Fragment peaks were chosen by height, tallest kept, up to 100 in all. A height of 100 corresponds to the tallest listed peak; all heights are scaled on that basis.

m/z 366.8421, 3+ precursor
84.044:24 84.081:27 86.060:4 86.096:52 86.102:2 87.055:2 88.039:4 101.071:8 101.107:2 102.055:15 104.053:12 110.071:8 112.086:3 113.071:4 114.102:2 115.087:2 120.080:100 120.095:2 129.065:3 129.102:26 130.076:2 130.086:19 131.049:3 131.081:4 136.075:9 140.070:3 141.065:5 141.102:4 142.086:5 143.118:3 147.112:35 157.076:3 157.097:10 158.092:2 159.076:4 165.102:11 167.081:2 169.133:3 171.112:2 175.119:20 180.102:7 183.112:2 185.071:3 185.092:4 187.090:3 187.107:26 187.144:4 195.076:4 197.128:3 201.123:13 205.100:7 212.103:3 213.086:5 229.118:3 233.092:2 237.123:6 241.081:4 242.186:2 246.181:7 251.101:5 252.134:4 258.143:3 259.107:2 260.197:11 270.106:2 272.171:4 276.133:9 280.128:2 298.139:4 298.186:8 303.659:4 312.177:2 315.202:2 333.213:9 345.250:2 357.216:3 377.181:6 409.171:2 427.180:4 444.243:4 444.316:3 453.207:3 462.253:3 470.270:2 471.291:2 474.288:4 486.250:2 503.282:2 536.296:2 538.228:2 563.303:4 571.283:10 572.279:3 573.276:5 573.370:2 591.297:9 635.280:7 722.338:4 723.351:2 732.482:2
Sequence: FQTMEEK[Carboxymethyl]K
Confidence: likely, 75%
Other candidates: n/a
Fragment annotation: 147.112 y1, 333.213 y2, 462.253 y3, 591.297 y4, 722.338 y5, 276.133 b2, 377.181 b3, 129.102 y1-18, 130.086 y1-17, 315.202 y2-18, 444.243 y3-18, 259.107 b2-17, 84.044 Imm-E-18, 84.081 Imm-K-17, 101.071 Imm-Q, 101.107 Imm-K, 102.055 Imm-E, 104.053 Imm-M, 120.080 Imm-F

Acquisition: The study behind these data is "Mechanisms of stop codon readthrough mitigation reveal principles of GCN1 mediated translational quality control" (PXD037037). Species in the dataset: Caenorhabditis elegans and Homo sapiens. Peptides were generated by digestion with trypsin. The fragmentation method was HCD, and the measurements were made on Q Exactive HF.